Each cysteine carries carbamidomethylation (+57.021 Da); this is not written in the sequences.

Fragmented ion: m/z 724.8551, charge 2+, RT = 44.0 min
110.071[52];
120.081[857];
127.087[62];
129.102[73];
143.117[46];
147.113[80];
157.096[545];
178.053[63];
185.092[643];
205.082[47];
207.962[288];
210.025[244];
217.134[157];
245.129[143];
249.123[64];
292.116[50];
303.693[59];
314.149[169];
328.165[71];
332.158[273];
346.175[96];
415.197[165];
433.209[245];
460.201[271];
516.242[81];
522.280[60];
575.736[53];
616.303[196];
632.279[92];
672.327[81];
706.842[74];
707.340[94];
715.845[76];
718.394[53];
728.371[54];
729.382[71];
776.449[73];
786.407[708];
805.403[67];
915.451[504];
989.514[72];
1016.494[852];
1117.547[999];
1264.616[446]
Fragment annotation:
205.082,y2 +GE
292.116,y3 +S
460.201,y5 +PA
616.303,y6 +R
729.382,y7 +L
786.407,y8 +G
915.451,y9 +E
1016.494,y10 +T
1117.547,y11 +T
1264.616,y12 +F
185.092,b2 +SP
332.158,b3 +F
433.209,b4 +T
989.514,b9
672.327,y13-H2O++
314.149,b3-H2O
415.197,b4-H2O
516.242,b5-H2O
157.096,a2
715.845,precursor-H2O++
217.134,PF-CO internal
245.129,PF internal
249.123,FT internal
328.165,PFT-H2O internal
346.175,PFT internal
120.081,imm F
Likeliest peptide: SPFTTEGLRPASGE (prob. 99%)
Formula: C62H97N17O23
Monoisotopic mass: 1447.6943 Da
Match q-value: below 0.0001
Protein match: Uncharacterized protein (RAM_01735, A0A9R0NQM1)
Taxon: Amycolatopsis mediterranei
Neutral mass: 1447.696 Da

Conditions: Sample species: Amycolatopsis mediterranei S699. Proteome profiling compares wild type Amycolatopsis mediterranei S699 with the mutant DCO#34, which produces 24-desmethylrifamycin B, at 42 h and 96 h of growth to study how rifamycin and its analog are made. A strain that does not produce the analog serves as negative control. Conditions of this sample: material: cells. The peptides come from proteins digested with trypsin. The mass spectrometer used for acquisition was Q Exactive.